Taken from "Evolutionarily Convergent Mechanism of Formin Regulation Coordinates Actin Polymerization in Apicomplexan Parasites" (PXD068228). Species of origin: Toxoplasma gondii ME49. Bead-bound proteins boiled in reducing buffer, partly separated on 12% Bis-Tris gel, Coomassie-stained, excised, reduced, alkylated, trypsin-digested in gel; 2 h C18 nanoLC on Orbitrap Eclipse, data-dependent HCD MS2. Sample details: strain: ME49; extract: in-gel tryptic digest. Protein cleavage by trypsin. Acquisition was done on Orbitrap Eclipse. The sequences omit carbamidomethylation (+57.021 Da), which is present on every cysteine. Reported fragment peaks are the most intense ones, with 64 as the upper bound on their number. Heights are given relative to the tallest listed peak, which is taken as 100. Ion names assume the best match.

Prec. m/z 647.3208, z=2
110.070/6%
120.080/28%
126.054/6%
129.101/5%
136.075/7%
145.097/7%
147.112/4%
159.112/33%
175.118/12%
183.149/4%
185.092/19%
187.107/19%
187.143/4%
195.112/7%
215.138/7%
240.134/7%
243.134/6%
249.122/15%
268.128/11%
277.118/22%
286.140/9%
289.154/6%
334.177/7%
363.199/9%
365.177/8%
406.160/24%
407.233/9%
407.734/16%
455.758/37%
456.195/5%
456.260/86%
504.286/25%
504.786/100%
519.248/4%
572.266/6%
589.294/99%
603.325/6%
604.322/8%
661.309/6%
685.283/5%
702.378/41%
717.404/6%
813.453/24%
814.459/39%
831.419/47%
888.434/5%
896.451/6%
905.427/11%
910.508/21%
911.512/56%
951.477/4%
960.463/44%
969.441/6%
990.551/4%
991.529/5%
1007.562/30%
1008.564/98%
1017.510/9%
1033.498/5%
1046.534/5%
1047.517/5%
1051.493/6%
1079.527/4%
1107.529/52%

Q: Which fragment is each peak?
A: 589.294 = y5, 1107.529 = y9, 831.419 = y7, 960.463 = y8, 702.378 = y6, 159.112 = a2, 120.080 = imm. F, 406.160 = internal FEE, 187.107 = b2, 175.118 = y1, 363.199 = y3, 334.177 = b3, 572.266 = y5-NH3, 519.248 = internal FEEL

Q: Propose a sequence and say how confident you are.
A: SVFEELPESTR
ID confidence: firm, 99%
Other possibilities: nothing close

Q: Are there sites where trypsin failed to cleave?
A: No missed sites.

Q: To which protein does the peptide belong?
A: Pyrophosphate--fructose 6-phosphate 1-phosphotransferase (PFKII, A0A125YKV6), residues 406 to 416.

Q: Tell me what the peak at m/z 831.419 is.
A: The ion y7 gives the peak at m/z 831.419; it corresponds to the last 7 residues (ELPESTR), charge 1+.